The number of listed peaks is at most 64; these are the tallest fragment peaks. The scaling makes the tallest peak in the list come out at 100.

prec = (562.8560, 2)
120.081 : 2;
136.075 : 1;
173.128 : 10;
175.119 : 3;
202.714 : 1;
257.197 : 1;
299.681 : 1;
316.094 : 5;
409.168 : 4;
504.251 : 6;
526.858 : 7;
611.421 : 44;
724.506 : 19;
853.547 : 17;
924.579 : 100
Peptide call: TVAELPLIIR 99%
Modifications: none; Chemical formula: C52H93N13O14; Monoisotopic mass: 1123.6965 Da; Precursor mass error: +0.8 ppm; Cleavages seen: 5 of 9; Species: Chlamydomonas reinhardtii; Neutral mass: 1123.697 Da
Interpreted peaks:
* 924.579 = y8
* 611.421 = y5
* 724.506 = y6
* 853.547 = y7
* 173.128 = a2
* 175.119 = y1

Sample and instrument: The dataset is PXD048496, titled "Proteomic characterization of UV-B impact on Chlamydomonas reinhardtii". The sample is from Chlamydomonas reinhardtii. The sample: material: cells, membrane-enriched pellet; treatment: control (UV-B blocked); time: 16 h; medium: High Salt Medium. The sample was digested using trypsin. The data come from Q Exactive HF.